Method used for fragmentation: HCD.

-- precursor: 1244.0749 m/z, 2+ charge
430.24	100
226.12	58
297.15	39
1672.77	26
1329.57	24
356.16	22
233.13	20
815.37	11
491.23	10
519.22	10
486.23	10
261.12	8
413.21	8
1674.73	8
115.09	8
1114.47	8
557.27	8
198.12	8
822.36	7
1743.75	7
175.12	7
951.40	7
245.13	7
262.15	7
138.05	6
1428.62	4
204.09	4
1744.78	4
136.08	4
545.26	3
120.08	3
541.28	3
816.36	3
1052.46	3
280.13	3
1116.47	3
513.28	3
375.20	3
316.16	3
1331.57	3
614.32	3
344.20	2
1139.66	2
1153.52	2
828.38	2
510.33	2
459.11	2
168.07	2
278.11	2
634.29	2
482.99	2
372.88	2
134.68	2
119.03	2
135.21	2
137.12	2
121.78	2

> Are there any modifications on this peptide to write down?
Yes. Modification list: cyclisation to pyroglutamate on the N-terminus.

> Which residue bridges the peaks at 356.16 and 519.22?
Gap: 163.06 | Match: tyrosine (Y) | Residue mass: 163.06

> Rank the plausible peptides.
{"[-17.0265]-QFPYPQAPFVSQYENYDPASR": 0.99}

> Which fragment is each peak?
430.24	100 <y4>
226.12	58 <int(PQ)>
297.15	39 <int(PQA)>
1672.77	26 <y14>
1329.57	24 <y11>
356.16	22 <b3>
233.13	20 <int(PY-CO)>
815.37	11 <b7>
491.23	10 <a4>
519.22	10 <b4>
486.23	10 <int(PYPQ)>
261.12	8 <int(PY)>
413.21	8 <y4-NH3>
1674.73	8 <unknown>
115.09	8 <unknown>
1114.47	8 <y9>
557.27	8 <int(PYPQA)>
198.12	8 <int(PQ-CO)>
822.36	7 <y7>
1743.75	7 <unknown>
175.12	7 <y1>
951.40	7 <y8>
245.13	7 <y2-NH3>
262.15	7 <y2>
138.05	6 <unknown>
1428.62	4 <y12>
204.09	4 <unknown>
1744.78	4 <unknown>
136.08	4 <Imm-Y>
545.26	3 <y5>
120.08	3 <Imm-F>
541.28	3 <int(PQAPF)>
816.36	3 <unknown>
1052.46	3 <unknown>
280.13	3 <unknown>
1116.47	3 <unknown>
513.28	3 <unknown>
375.20	3 <unknown>
316.16	3 <y3-NH3>
1331.57	3 <unknown>
614.32	3 <unknown>
344.20	2 <int(PFV)>
1139.66	2 <unknown>
1153.52	2 <unknown>
828.38	2 <y14-NH3++>
510.33	2 <unknown>
459.11	2 <unknown>
168.07	2 <unknown>
278.11	2 <int(NY)>
634.29	2 <unknown>
482.99	2 <unknown>
372.88	2 <unknown>
134.68	2 <unknown>
119.03	2 <unknown>
135.21	2 <unknown>
137.12	2 <unknown>
121.78	2 <unknown>

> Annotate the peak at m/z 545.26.
At m/z 545.26: y5, corresponding to the last 5 residues (DPASR), charge 1+.

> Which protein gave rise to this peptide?
Lysyl oxidase homolog 1 (LOXL1, Q08397), residues 176 to 196.